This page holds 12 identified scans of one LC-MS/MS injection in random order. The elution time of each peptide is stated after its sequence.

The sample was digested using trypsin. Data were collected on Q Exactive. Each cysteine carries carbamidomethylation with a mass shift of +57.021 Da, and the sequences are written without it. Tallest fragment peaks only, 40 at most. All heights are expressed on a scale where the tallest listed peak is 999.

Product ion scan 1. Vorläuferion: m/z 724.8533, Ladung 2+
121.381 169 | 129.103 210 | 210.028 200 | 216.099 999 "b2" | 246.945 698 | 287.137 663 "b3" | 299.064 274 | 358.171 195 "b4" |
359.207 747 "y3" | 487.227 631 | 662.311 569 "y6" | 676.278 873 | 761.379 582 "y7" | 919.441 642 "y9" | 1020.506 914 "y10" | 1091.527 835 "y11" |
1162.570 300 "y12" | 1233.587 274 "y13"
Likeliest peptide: SQAAATSAVSTDPSR (secure, 99%)
Retention time: 36.3 min

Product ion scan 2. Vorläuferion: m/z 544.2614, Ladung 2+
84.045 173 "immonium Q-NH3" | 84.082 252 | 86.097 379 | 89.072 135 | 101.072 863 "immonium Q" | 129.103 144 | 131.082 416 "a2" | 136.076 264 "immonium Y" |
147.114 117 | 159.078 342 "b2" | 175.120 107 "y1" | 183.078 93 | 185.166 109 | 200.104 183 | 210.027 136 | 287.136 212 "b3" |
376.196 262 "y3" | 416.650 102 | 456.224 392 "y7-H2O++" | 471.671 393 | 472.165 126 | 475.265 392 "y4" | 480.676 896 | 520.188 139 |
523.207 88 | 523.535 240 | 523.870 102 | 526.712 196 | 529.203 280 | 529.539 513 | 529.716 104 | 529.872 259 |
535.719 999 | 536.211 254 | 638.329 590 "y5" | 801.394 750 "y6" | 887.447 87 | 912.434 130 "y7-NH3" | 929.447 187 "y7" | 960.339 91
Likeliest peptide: SAQYYVNSR (secure, 99%)
Retention time: 38.0 min

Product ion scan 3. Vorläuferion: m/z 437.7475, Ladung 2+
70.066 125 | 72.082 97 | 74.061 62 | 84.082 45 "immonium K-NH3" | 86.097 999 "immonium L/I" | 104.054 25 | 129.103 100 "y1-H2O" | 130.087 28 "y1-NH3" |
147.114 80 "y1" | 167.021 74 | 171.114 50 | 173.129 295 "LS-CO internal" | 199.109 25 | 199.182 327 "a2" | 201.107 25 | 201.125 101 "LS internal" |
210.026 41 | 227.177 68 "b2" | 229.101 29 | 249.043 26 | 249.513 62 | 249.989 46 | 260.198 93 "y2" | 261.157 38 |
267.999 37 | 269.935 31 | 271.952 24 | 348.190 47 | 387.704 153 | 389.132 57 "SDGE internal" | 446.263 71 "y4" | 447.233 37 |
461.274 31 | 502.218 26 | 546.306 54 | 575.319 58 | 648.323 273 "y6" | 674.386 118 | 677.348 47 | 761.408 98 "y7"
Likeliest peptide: ILSDGELK (secure, 99%)
Retention time: 50.3 min

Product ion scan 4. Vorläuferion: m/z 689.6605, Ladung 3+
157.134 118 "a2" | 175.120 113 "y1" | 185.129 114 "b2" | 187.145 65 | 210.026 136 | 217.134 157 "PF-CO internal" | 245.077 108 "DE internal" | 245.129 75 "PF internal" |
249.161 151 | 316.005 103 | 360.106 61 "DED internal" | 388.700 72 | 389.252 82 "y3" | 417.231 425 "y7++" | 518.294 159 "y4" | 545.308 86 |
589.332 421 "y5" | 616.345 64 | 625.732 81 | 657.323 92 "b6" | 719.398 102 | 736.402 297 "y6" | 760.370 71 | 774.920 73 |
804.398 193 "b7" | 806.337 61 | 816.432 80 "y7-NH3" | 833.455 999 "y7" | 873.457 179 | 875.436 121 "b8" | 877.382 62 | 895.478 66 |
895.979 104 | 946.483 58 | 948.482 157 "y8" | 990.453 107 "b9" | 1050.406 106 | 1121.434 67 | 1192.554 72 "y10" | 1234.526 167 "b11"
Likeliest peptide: IADKNDFADEDPFAELTR (secure, 99%)
Retention time: 112.5 min

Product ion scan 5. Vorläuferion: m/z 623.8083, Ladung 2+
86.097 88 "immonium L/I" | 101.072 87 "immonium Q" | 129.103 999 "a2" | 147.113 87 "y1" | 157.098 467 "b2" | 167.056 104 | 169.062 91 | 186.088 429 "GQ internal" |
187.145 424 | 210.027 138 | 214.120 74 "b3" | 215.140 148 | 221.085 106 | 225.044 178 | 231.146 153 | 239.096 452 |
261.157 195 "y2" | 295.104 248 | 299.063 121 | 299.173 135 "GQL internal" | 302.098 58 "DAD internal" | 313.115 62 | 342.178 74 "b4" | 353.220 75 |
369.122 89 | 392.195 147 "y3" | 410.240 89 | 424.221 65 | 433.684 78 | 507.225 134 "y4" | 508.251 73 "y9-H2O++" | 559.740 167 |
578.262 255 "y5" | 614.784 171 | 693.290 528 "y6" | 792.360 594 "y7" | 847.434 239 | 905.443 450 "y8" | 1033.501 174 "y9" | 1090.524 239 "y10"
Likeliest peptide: GVGQLVDADMNK (secure, 99%)
Retention time: 70.0 min

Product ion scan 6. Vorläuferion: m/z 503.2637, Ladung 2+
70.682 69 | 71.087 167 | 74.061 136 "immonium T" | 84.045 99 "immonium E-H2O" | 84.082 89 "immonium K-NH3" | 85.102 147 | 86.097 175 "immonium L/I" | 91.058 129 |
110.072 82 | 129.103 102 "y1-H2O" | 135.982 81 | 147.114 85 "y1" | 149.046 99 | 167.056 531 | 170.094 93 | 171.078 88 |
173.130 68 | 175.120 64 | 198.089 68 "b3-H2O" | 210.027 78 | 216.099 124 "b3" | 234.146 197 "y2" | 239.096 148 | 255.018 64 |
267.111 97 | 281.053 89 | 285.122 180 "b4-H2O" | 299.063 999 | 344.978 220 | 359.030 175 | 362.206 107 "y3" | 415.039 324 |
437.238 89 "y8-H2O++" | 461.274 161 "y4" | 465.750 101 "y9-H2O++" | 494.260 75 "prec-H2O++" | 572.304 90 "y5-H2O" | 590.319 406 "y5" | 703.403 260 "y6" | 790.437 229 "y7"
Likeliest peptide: GGTSIEVQSK (secure, 99%)
Retention time: 26.2 min

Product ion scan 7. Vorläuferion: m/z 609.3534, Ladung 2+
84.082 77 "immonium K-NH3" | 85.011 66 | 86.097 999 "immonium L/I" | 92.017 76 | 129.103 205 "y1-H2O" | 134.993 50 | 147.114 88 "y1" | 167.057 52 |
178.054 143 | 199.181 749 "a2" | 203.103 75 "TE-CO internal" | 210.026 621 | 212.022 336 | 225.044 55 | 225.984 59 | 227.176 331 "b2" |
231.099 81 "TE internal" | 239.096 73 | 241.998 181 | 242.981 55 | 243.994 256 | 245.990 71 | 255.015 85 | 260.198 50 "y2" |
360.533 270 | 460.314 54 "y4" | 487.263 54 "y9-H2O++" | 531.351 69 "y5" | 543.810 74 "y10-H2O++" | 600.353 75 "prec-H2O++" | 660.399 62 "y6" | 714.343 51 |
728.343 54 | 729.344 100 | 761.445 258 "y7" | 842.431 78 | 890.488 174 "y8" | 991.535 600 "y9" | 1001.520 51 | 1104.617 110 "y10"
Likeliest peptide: ILTETEASLIK (secure, 99%)
Retention time: 76.2 min

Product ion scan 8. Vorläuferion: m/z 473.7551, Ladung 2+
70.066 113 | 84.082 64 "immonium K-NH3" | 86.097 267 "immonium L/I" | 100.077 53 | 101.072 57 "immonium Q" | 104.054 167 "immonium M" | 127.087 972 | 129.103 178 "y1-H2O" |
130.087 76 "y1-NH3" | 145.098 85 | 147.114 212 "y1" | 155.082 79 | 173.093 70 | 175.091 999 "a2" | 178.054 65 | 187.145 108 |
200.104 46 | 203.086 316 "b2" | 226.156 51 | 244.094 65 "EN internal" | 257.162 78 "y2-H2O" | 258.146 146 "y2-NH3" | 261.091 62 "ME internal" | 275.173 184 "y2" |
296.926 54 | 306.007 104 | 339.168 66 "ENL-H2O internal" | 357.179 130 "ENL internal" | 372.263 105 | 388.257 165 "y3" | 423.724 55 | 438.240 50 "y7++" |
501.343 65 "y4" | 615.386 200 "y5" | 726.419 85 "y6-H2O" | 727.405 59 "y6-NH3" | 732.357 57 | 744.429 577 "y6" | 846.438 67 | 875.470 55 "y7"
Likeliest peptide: AMENLLQK (secure, 99%)
Retention time: 58.6 min

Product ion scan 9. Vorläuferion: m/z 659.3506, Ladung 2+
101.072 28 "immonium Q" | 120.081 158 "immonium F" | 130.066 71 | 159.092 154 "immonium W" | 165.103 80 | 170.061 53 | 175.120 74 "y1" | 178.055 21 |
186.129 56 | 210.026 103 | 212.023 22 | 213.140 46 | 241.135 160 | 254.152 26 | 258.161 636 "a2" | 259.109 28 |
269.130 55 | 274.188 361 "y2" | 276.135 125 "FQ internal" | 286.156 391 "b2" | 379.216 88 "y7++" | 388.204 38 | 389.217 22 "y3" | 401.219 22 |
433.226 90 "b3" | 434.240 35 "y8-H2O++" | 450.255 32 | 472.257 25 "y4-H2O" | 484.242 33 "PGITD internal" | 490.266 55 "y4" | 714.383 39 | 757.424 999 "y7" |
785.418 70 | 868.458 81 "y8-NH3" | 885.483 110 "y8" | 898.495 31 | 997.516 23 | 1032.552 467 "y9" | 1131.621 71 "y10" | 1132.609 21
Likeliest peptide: WVFQPGITDVR (secure, 99%)
Retention time: 97.5 min

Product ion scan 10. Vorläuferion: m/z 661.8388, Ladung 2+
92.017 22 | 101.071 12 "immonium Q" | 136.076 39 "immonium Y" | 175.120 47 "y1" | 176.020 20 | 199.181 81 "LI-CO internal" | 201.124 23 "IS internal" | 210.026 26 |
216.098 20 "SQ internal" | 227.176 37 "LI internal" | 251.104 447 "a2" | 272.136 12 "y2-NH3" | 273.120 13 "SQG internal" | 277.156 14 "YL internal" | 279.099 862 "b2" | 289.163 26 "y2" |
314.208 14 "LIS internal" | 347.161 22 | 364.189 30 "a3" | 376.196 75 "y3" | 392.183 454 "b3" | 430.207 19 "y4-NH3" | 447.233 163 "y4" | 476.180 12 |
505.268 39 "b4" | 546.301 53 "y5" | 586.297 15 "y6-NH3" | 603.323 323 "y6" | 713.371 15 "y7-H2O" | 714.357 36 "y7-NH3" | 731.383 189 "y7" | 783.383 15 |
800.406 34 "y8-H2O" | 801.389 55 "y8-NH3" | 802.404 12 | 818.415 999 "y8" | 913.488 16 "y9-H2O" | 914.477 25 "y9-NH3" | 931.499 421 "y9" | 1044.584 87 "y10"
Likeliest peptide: DYLISQGVASNR (secure, 99%)
Retention time: 73.1 min

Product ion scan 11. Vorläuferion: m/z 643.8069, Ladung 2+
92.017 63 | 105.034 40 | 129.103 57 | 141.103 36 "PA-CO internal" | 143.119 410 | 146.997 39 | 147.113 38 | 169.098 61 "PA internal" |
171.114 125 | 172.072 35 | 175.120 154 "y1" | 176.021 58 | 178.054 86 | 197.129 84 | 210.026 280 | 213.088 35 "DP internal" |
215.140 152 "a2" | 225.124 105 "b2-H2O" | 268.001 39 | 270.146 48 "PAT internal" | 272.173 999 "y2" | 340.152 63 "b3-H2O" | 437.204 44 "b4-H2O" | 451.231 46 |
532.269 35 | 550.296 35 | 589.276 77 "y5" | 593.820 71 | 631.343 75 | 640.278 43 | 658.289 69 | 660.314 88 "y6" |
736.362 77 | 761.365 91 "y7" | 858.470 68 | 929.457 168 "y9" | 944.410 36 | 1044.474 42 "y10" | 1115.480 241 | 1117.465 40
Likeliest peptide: ELDPATAAMDPR (secure, 99%)
Retention time: 73.2 min

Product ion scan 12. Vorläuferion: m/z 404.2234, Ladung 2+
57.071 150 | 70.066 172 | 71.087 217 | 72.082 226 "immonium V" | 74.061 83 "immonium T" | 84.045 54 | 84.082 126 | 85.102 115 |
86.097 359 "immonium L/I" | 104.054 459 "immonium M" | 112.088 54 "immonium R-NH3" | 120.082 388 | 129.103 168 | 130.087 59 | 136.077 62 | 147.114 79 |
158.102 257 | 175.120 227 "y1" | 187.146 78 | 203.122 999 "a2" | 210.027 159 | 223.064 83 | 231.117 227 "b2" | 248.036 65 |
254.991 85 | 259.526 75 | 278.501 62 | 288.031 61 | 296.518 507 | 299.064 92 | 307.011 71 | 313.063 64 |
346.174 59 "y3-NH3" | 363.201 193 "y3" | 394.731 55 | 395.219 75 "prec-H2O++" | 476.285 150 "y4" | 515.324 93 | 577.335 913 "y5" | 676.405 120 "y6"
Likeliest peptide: MVTISTR (secure, 99%)
Retention time: 39.0 min